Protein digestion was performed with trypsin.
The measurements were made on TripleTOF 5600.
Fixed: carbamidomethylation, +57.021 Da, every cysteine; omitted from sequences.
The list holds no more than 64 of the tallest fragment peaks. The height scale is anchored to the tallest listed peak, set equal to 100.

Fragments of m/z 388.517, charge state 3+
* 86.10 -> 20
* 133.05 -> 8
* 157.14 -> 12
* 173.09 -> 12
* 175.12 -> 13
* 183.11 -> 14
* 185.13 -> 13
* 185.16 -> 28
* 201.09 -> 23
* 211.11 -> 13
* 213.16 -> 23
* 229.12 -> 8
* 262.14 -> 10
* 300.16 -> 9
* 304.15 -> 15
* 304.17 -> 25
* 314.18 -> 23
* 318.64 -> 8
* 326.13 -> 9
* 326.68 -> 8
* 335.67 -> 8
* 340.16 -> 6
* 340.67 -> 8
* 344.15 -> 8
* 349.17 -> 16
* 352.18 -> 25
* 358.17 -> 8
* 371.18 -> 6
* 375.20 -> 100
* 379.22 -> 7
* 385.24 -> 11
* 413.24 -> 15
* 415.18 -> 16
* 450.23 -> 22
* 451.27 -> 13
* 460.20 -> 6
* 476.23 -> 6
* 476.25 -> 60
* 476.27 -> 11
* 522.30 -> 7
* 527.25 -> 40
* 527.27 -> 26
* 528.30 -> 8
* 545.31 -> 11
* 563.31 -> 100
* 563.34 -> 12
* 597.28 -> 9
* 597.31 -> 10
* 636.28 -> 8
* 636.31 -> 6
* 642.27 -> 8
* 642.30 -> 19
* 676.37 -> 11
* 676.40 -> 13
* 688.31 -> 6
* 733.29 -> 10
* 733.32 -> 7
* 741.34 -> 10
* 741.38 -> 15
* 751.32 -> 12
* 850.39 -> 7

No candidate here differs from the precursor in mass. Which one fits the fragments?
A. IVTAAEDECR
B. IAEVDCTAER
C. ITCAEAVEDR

B, which is IAEVDCTAER.

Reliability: firm, 99%
Ions assigned: 375.20 -> y3 | 476.25 -> y4 | 304.17 -> y2 | 314.18 -> b3 | 86.10 -> imm(L/I) | 413.24 -> b4 | 175.12 -> y1 | 185.13 -> b2 | 157.14 -> a2 | 751.32 -> y6 | 733.29 -> y6-H2O | 300.16 -> internal AEV | 636.28 -> y5 | 133.05 -> imm(C(cam)) | 318.64 -> y5 2+ | 344.15 -> internal EVD | 358.17 -> y3-NH3 | 850.39 -> y7 | 688.31 -> b6